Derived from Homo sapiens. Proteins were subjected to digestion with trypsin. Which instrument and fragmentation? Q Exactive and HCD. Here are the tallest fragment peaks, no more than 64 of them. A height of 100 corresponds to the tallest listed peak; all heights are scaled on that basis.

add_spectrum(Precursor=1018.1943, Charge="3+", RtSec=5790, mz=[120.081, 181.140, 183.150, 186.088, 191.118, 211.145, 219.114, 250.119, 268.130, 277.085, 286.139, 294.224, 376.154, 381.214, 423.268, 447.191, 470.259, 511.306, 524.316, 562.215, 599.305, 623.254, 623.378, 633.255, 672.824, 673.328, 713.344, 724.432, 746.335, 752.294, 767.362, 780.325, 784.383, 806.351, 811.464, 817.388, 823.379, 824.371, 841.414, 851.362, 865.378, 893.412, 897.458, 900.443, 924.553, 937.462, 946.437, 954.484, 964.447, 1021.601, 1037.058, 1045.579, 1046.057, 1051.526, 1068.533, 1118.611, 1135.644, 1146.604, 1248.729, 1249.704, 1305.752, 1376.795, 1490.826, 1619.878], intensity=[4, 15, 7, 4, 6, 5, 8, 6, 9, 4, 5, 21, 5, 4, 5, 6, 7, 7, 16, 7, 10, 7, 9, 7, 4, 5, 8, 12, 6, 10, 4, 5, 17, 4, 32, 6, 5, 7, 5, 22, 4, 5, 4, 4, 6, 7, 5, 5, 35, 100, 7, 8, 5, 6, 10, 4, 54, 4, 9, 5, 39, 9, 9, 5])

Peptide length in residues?
The peptide is 29 residues long.

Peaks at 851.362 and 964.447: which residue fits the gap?
The spacing of 113.085 matches leucine or isoleucine (L/I), whose residue mass is 113.084.

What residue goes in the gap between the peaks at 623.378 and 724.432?
Here the gap is 101.054, a match for threonine (T) with its residue mass of 101.048.

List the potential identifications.
AFADAM(ox)EVIPSTLAENAGLNPISTVTELR(+6)
Certainty: 99%

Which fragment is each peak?
120.08 [immonium F] | 181.14 [y1] | 183.15 [internal-IP-CO] | 186.09 [internal-NA] | 191.12 [a2] | 211.15 [internal-IP] | 219.11 [b2] | 268.13 [internal-PST-H2O] | 277.09 [internal-M(ox)E] | 286.14 [internal-PST] | 294.22 [y2] | 376.15 [internal-M(ox)EV] | 423.27 [y3] | 447.19 [internal-AM(ox)EV] | 470.26 [internal-PSTLA] | 511.31 [y9²⁺] | 524.32 [y4] | 599.31 [internal-PSTLAE] | 623.25 [b6] | 623.38 [y5] | 724.43 [y6] | 752.29 [b7] | 811.46 [y7] | 851.36 [b8] | 900.44 [b9-CH4SO] | 924.55 [y8] | 946.44 [b9-H2O] | 964.45 [b9] | 1021.60 [y9] | 1118.61 [y10-NH3] | 1135.64 [y10] | 1248.73 [y11] | 1305.75 [y12] | 1376.80 [y13] | 1490.83 [y14] | 1619.88 [y15]